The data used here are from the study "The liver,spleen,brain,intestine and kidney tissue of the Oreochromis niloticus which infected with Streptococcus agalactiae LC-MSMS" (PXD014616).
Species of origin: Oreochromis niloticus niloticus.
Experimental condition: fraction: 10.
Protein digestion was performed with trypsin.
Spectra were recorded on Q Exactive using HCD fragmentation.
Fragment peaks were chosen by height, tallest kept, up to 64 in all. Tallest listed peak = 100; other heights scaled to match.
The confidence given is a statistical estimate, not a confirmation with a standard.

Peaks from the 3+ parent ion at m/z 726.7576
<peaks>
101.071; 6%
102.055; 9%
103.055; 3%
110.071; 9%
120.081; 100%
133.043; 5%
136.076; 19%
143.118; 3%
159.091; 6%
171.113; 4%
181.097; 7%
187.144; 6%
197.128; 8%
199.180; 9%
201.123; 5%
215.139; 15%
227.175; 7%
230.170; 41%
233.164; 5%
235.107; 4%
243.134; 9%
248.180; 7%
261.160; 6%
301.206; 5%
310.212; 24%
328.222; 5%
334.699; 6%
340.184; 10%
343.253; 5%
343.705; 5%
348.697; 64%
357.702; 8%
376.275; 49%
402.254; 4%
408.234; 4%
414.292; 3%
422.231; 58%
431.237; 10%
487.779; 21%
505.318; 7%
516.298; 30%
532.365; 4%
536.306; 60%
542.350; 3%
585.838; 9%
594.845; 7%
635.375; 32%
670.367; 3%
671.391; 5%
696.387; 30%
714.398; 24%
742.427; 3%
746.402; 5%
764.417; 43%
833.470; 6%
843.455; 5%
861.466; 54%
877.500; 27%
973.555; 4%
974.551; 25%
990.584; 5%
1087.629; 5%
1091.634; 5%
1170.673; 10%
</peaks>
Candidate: (tmt)-ATNPTFLLTLIEVC(cam)K(tmt)
Probability: 99%
Modifications: a TMT 6/10/11-plex tag on the N-terminus, carbamidomethylation on C14 and a TMT 6/10/11-plex tag on K15
Theoretical neutral mass: 2177.2536 Da
Share of listed intensity explained: 69%
Bond coverage: 13 of 14
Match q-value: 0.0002
Protein match: Synaptophysin like 2 (SYPL2, I3J2Q6)
Residues: 166-180
Measured neutral mass: 2177.251 Da
Peak annotations: 102.055: immonium E, 120.081: immonium F, 133.043: immonium C(cam), 187.144: LT-CO internal, 197.128: LT-H2O internal, 199.180: LL-CO internal, 215.139: LT internal, 227.175: LL internal, 230.170: intact tag, 233.164: FL-CO internal, 243.134: IE internal, 261.160: FL internal, 301.206: b1, 310.212: LLT-H2O internal, 328.222: LLT internal, 376.275: y1, 402.254: b2, 516.298: b3, 536.306: y2, 635.375: y3, 696.387: b5-H2O, 714.398: b5, 746.402: y4-H2O, 764.417: y4, 833.470: a6, 843.455: b6-H2O, 861.466: b6, 877.500: y5, 973.555: y6-NH3, 974.551: b7, 990.584: y6, 1087.629: b8, 1091.634: y7, 1170.673: b9-H2O